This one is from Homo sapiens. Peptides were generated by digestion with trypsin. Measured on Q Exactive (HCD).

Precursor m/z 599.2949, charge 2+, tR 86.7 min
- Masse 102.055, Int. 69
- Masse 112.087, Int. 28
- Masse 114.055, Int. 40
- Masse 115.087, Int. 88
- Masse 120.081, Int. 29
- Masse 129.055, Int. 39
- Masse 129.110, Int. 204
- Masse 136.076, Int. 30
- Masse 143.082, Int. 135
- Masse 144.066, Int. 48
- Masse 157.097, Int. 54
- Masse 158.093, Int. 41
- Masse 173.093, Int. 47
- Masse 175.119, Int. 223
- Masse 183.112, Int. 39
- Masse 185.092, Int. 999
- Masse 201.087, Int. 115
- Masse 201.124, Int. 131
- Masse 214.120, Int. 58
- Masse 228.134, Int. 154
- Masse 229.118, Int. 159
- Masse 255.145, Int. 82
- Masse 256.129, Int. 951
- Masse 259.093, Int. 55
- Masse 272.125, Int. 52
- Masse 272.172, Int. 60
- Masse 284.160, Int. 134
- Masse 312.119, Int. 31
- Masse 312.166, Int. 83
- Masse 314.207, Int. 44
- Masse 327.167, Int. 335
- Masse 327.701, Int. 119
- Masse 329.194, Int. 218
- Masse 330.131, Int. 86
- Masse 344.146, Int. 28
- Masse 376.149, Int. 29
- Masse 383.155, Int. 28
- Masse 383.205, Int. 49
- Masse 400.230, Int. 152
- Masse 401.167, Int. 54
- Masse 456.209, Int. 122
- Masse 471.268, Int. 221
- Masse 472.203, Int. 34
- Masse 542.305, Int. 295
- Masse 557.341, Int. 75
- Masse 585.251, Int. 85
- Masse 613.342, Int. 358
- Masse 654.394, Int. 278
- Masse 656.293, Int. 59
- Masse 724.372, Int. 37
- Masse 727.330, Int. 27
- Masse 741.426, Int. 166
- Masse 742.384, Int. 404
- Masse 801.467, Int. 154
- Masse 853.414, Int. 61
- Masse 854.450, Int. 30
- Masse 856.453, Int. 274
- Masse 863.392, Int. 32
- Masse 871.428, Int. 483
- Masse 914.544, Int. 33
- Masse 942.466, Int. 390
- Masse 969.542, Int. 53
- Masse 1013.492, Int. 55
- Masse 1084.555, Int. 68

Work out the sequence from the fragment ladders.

From precursor m/z 599.2949 and charge 2+, the neutral mass comes to 1196.575 Da.

y series, read from the C-terminus, beginning at water plus a proton (19.018):
y1 175.119: +156.101 = R
y2 272.172: +97.053 = P
y3 329.194: +57.022 = G
y4 400.230: +71.036 = A
y5 471.268: +71.038 = A
y6 542.305: +71.037 = A
y7 613.342: +71.037 = A
y8 742.384: +129.042 = E
y9 871.428: +129.044 = E
y10 942.466: +71.038 = A
What remains between the final y ion and the whole peptide (MH+)? 255.12 = an unresolved gap

Stepping through the b ions from the N-terminus, beginning from a proton (1.007):
b1 114.055: +113.048 = A with the terminal +42.01
b2 185.092: +71.037 = A
b3 256.129: +71.037 = A
b4 327.167: +71.038 = A
b5 456.209: +129.042 = E
b6 585.251: +129.042 = E
b7 656.293: +71.042 = A
b8 727.330: +71.037 = A

The spectrum matches (ac)-AAAAEEAAAAGPR, whose calculated mass is 1196.579 Da.

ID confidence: high, 99%
Peak annotations:
102.055 → immonium E
112.087 → immonium R-NH3
114.055 → b1
115.087 → internal AA-CO
143.082 → internal AA
157.097 → a2
158.093 → y1-NH3
173.093 → internal AE-CO
175.119 → y1
185.092 → b2
201.087 → internal AE
214.120 → internal AAA
228.134 → a3
255.145 → y2-NH3
256.129 → b3
259.093 → internal EE
272.125 → internal AAE
272.172 → y2
312.119 → internal AEE-H2O
312.166 → y3-NH3
327.167 → b4
329.194 → y3
330.131 → internal AEE
383.205 → y4-NH3
400.230 → y4
401.167 → internal AAEE
456.209 → b5
471.268 → y5
542.305 → y6
585.251 → b6
613.342 → y7
656.293 → b7
724.372 → y8-H2O
727.330 → b8
742.384 → y8
853.414 → y9-H2O
871.428 → y9
942.466 → y10